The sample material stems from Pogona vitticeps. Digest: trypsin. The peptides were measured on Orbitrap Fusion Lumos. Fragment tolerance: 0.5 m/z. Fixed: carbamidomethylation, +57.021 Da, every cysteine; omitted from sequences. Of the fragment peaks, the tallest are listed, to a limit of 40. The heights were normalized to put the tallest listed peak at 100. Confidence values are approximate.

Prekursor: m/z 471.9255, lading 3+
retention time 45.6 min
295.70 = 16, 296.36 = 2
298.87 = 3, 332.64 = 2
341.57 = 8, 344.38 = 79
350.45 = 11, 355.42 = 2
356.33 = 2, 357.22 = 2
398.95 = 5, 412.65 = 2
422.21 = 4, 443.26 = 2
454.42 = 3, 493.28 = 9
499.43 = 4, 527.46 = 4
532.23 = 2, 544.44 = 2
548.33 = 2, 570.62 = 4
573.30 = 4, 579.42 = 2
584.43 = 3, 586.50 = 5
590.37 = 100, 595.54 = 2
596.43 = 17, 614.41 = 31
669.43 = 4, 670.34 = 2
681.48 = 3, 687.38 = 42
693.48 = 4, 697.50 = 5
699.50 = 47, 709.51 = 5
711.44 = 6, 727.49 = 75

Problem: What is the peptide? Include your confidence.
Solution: SIRGLSLPPACSR
Assignment confidence: secure, 99%

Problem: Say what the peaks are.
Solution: 422.21 [y3], 493.28 [y4], 590.37 [y5], 295.70 [y5++], 687.38 [y6], 344.38 [y6++], 357.22 [b3], 527.46 [b5], 614.41 [b6], 727.49 [b7], 573.30 [y5-NH3], 596.43 [b6-H2O], 709.51 [b7-H2O]

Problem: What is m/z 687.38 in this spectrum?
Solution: The peak at m/z 687.38 is the ion y6, which here means the last 6 residues (PPACSR), charge 1+.

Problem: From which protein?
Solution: Creatine kinase S-type, mitochondrial (CKMT2, A0A6J0TID5), residues 170 to 182; the same sequence is also encoded elsewhere (other genes: 1).

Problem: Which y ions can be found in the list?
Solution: y3, y4, y5 and y6.